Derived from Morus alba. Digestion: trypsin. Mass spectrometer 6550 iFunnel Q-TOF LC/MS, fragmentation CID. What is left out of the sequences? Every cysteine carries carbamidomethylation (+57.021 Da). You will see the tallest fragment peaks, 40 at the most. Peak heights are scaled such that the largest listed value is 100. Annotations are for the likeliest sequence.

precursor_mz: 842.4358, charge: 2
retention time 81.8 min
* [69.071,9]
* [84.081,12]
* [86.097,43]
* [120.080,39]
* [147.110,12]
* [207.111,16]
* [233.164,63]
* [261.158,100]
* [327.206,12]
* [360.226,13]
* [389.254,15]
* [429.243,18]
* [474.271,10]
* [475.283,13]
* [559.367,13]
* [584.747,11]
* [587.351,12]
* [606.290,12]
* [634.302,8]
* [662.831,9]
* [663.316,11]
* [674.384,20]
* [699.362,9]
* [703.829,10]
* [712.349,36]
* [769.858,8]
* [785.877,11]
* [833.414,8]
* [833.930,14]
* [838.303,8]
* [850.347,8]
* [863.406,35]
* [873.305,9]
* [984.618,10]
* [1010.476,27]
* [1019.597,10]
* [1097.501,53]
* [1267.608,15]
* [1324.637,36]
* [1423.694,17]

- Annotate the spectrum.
  y1 +K 147.110
y4 +QSL 475.283
y8 863.406
y9 +F 1010.476
y10 +S 1097.501
y12 +GL 1267.608
y12++ 634.302
y13 +G 1324.637
y14 +V 1423.694
y14++ 712.349
y15++ +F 785.877
b2 +LF 261.158
b3 +V 360.226
b5 +GG 474.271
b6 +L 587.351
b7 +S 674.384
y14-NH3++ 703.829
a2 233.164
p-H2O++ 833.414
immonium K-NH3 84.081
immonium L/I 86.097
immonium F 120.080

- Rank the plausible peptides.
  LFVGGLSFGTDDQSLK [firm]

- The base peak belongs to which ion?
  The ion b2 gives the peak at m/z 261.158; it corresponds to the first 2 residues (LF), charge 1+.

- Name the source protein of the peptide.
  Glycine-rich RNA-binding protein 2 (L484_002067, W9R7J8, Morus notabilis), residues 38 to 53.

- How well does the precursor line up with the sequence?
  +3.3 ppm, based on a calculated m/z of 842.4331.

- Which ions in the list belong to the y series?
  y1, y4, y8, y9, y10, y12, y13, y14 and y15.